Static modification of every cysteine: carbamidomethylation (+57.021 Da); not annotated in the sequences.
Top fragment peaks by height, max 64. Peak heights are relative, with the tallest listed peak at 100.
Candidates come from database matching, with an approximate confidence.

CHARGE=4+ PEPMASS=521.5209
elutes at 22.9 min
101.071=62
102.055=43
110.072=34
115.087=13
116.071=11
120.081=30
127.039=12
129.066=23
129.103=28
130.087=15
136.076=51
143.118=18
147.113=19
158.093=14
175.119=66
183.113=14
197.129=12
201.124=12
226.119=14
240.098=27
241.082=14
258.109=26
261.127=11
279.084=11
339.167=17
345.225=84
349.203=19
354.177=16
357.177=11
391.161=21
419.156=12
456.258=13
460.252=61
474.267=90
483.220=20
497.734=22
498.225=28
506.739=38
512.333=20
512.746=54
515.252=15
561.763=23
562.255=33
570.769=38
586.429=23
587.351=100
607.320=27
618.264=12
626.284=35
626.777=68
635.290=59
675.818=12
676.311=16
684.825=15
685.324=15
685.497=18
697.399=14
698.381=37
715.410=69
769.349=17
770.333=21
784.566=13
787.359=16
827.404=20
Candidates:
1. QQQHHQPQQEVQLEGLR (99%)
Modified residues: none; Molecular formula: C87H139N31O29; Cleavages seen: 9 of 16; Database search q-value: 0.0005; Order not shown by the fragments: Q1-Q6, P7-Q8, G15-L16
Peak assignments:
101.071=62 <a1>
102.055=43 <immonium E>
110.072=34 <immonium H>
115.087=13 <unknown>
116.071=11 <unknown>
120.081=30 <unknown>
127.039=12 <unknown>
129.066=23 <unknown>
129.103=28 <unknown>
130.087=15 <unknown>
136.076=51 <unknown>
143.118=18 <unknown>
147.113=19 <unknown>
158.093=14 <y1-NH3>
175.119=66 <y1>
183.113=14 <unknown>
197.129=12 <unknown>
201.124=12 <unknown>
226.119=14 <internal QP>
240.098=27 <b2-NH3>
241.082=14 <unknown>
258.109=26 <internal QE>
261.127=11 <unknown>
279.084=11 <unknown>
339.167=17 <internal QEV-H2O>
345.225=84 <y3>
349.203=19 <y6-H2O 2+>
354.177=16 <internal QPQ>
357.177=11 <internal QEV>
391.161=21 <unknown>
419.156=12 <unknown>
456.258=13 <y4-H2O>
460.252=61 <unknown>
474.267=90 <y4>
483.220=20 <internal PQQE>
497.734=22 <b8-H2O 2+>
498.225=28 <b8-NH3 2+>
506.739=38 <b8 2+>
512.333=20 <unknown>
512.746=54 <unknown>
515.252=15 <unknown>
561.763=23 <b9-H2O 2+>
562.255=33 <b9-NH3 2+>
570.769=38 <b9 2+>
586.429=23 <unknown>
587.351=100 <y5>
607.320=27 <unknown>
618.264=12 <unknown>
626.284=35 <b10-H2O 2+>
626.777=68 <b10-NH3 2+>
635.290=59 <b10 2+>
675.818=12 <b11-H2O 2+>
676.311=16 <b11-NH3 2+>
684.825=15 <b11 2+>
685.324=15 <b11 2+ iso1>
685.497=18 <unknown>
697.399=14 <y6-H2O>
698.381=37 <y6-NH3>
715.410=69 <y6>
769.349=17 <b6-H2O>
770.333=21 <b6-NH3>
784.566=13 <unknown>
787.359=16 <b6>
827.404=20 <unknown>

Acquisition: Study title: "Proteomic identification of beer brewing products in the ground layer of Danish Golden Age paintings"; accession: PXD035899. Palaeoproteomic analysis of the ground layer of canvas paintings from the Danish Golden Age, to identify the protein-based materials used. Samples from ten paintings were digested and measured by LC-MS/MS alongside laboratory blanks, and the data were also processed with a metabolomics workflow. Canvas samples extracted in GuHCl/TCEP/CAA/Tris at 80°C, LysC then trypsin digestion, C18 stage-tip cleanup; nanoLC C18 77 min gradient, DDA on Q Exactive HF (pilot top12, main top10) or Q Exactive HF-X. Sample details: material: painting ground layer (canvas). The digest was prepared with trypsin. Tandem mass spectra were obtained on Q Exactive HF by means of HCD fragmentation.